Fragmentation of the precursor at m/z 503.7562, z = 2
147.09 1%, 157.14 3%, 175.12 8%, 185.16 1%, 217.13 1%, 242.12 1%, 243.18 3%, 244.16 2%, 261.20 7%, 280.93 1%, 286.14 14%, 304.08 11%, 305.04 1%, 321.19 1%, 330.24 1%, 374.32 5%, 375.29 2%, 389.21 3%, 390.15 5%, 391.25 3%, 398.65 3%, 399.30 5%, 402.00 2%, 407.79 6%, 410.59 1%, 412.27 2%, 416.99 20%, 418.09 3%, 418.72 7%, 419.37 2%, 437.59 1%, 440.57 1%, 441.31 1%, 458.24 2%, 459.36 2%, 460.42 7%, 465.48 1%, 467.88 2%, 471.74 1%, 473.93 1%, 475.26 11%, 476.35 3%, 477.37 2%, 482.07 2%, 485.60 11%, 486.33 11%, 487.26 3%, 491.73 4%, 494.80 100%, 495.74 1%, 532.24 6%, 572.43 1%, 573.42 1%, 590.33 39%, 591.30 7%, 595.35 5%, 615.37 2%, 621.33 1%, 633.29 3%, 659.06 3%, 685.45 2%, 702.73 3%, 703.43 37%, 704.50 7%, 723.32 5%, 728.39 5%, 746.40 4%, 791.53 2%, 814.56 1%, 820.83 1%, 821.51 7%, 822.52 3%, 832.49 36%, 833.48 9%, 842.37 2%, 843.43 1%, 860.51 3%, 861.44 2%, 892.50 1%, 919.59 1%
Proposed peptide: SSELDTINK (firm)
Molecular formula: C41H71N11O18 | Backbone bonds with an ion: 8 of 8 | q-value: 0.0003 | From protein: Chromosome partition protein Smc (smc, A0AB74R098) | Protein positions: 434-442 | Species: Clostridioides difficile | Residues the ladder does not order: none
Fragment ions: 157.14 = b2-H2O, 175.12 = b2, 243.18 = y2-H2O, 261.20 = y2, 286.14 = b3-H2O, 304.08 = b3, 374.32 = y3, 389.21 = a4, 399.30 = b4-H2O, 416.99 = y7 2+, 460.42 = y8 2+, 475.26 = y4, 476.35 = y4 iso1, 494.80 = precursor-H2O 2+, 532.24 = b5, 590.33 = y5, 591.30 = y5 iso1, 633.29 = b6, 703.43 = y6, 704.50 = y6 iso1, 728.39 = b7-H2O, 746.40 = b7, 832.49 = y7, 833.48 = y7 iso1, 842.37 = b8-H2O, 860.51 = b8, 861.44 = b8 iso1

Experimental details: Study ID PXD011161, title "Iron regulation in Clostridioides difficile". The sample material stems from Clostridioides difficile 050-P50-2011. Sample details: material: cells (cytoplasmic proteome); genotype: wild type; treatment: high iron; dose: 15 µM iron; time: exponential growth phase; medium: Clostridium difficile minimal medium (CDMM). Protein digestion was performed with trypsin. Acquired on LTQ Orbitrap Elite with CID. Low-resolution MS/MS; allow 0.5 m/z on fragment masses.